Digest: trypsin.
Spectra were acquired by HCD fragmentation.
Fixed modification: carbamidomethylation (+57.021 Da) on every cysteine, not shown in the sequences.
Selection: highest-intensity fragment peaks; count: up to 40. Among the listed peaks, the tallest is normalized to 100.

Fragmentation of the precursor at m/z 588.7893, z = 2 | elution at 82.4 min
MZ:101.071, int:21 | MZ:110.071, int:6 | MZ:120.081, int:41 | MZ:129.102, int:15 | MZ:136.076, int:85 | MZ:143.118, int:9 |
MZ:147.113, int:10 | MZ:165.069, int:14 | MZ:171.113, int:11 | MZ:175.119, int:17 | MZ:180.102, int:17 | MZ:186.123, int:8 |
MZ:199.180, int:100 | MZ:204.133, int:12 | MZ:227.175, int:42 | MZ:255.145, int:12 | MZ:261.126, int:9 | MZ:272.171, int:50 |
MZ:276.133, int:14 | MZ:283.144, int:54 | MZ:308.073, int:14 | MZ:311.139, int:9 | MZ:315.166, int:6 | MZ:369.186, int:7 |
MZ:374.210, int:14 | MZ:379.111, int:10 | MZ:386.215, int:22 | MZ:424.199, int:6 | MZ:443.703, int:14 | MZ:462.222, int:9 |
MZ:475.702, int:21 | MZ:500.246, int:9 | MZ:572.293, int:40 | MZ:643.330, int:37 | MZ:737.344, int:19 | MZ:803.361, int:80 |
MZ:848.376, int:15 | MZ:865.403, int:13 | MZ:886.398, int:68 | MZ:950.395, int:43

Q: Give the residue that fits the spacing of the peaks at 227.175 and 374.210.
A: A difference of 147.035 is observed; it matches methionine (M) with oxidation, residue mass 147.035.

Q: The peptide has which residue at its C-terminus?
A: Arginine (R).

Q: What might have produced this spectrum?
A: IIM[Oxidation]CAWNPR [0.99]

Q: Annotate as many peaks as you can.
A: 175.119: y1 | 199.180: a2 | 227.175: b2 | 255.145: y2-NH3 | 261.126: IM[Oxidation] internal | 272.171: y2 | 308.073: M[Oxidation]C internal | 369.186: y3-NH3 | 374.210: b3 | 379.111: M[Oxidation]CA internal | 386.215: y3 | 443.703: y7-CH4SO^2 | 475.702: y7^2 | 572.293: y4 | 643.330: y5 | 803.361: y6 | 886.398: y7-CH4SO | 950.395: y7

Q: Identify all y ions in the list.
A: y1, y2, y3, y4, y5, y6 and y7.

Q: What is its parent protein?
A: Thymidylate synthase (TYMS, P04818), residues 177 to 185.

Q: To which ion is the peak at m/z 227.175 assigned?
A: Ion b2 is the peak at m/z 227.175: the first 2 residues (II), charge 1+.

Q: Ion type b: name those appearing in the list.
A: b2 and b3.